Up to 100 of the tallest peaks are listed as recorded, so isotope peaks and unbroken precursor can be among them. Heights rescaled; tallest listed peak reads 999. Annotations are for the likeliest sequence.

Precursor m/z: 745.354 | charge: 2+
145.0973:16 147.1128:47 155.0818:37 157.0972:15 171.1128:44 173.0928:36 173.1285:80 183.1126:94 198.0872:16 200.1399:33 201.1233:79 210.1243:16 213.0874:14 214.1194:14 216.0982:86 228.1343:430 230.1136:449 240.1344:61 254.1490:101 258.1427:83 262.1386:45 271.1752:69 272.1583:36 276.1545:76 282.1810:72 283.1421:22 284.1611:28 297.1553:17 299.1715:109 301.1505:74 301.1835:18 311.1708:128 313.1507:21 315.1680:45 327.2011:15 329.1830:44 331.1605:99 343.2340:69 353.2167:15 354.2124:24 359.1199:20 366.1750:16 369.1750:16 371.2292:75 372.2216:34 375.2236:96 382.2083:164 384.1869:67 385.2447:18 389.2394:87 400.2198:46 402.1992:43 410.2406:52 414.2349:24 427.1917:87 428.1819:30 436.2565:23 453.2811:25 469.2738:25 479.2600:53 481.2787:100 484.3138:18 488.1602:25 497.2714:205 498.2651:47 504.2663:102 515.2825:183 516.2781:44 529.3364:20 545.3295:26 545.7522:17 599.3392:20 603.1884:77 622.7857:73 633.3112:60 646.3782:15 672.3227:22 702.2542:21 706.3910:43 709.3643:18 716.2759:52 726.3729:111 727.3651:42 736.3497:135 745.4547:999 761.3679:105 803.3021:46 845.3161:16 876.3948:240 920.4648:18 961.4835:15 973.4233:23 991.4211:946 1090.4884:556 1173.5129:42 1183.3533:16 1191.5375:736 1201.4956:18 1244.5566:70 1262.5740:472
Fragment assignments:
- y1 +K, 147.1128
- y2 +E, 276.1545
- y3 +I, 389.2394
- y4 +D, 504.2663
- y5 +E, 633.3112
- y6 +Q, 761.3679
- y7 +D, 876.3948
- y8 +D, 991.4211
- y9 +V, 1090.4884
- y9²⁺, 545.7522
- y10 +T, 1191.5375
- y11 +A, 1262.5740
- b3 +AGV, 228.1343
- b4 +A, 299.1715
- b5 +T, 400.2198
- y2-H2O, 258.1427
- y3-H2O, 371.2292
- y11-H2O, 1244.5566
- y11-H2O²⁺, 622.7857
- y12-H2O²⁺, 672.3227
- b3-H2O, 210.1243
- b5-H2O, 382.2083
- b6-H2O, 481.2787
- a3, 200.1399
- a4, 271.1752
- a5, 372.2216
- precursor-H2O²⁺, 736.3497
- int AT-CO, 145.0973
- int AT-H2O, 155.0818
- int GV, 157.0972
- int VA, 171.1128
- int AT, 173.0928
- int TV-CO, 173.1285
- int TV-H2O, 183.1126
- int TV, 201.1233
- int VAT-H2O, 254.1490
- int VAT, 272.1583
- int GVAT, 329.1830
- int DDQ, 359.1199
- int DDQE, 488.1602
Peptide matches:
#1 AGVATVDDQEDIEK | very strong, 99%
Modifications: none
Monoisotopic mass: 1488.6944 Da
Intensity explained: 58%
Precursor neutral mass: 1488.693 Da
Residues whose order the peaks leave open: A1-V3

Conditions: The sample comes from Arabidopsis thaliana. The protein sample was treated with trypsin for digestion.